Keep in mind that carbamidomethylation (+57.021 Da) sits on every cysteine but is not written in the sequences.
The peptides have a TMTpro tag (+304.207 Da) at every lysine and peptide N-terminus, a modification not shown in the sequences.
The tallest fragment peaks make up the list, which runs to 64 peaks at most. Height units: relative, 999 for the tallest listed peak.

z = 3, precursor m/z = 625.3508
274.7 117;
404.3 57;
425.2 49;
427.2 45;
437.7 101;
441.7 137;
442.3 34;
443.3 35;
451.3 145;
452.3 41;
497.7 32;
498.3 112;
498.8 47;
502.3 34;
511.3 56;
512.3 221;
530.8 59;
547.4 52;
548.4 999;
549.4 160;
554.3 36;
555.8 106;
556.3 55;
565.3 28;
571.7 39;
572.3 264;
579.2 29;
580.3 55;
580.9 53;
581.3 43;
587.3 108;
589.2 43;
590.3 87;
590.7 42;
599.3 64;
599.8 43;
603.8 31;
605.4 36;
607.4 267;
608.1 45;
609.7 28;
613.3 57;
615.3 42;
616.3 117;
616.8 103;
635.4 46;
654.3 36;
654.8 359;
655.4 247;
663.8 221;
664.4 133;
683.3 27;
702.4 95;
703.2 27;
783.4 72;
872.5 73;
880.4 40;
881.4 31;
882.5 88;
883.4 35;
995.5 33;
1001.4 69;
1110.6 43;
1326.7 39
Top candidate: YSEVVLDSEPK
Assignment confidence: 0.99
Modifications: only the fixed ones
Mass error: -1.3 ppm
Matched intensity: 49%
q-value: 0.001
Source protein: Signaling threshold-regulating transmembrane adapter 1 (SIT1, Q9Y3P8)
Residues: 148-158
Taxon: Homo sapiens
Peak identities:
ion	m/z
y2^2	274.7
b5^2	441.7
y1	451.3
y1 iso1	452.3
b6^2	498.3
y2	548.4
y2 iso1	549.4
b7^2	555.8
y8-NH3^2 or y8-H2O^2	587.3
b8-H2O^2	590.3
b8^2	599.3
b9-H2O^2	654.8
b9^2	663.8
b4	783.4
b5	882.5
b5 iso1	883.4
b6	995.5
b7	1110.6
b9	1326.7

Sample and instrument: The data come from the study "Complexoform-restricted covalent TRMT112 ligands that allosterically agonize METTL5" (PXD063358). Sample source (organism): Homo sapiens. Conditions of this sample: strain: Ramos; material: cells; extract: streptavidin enrichment of probe-labelled proteins (protein-directed ABPP); method: TMT multiplex, MS3, Orbitrap; multiplexed conditions: DMSO or competitors FWG-1A, FWG-1B, FWG-2A, FWG-2B (50 µM, 3 h) followed by alkyne probes FWG-3A, FWG-3B, FWG-4A, FWG-4B (10 µM, 1 h); fraction: 05. For digestion, trypsin was used. Fragmentation used: CID. Expect fragment mass errors of up to 0.5 m/z.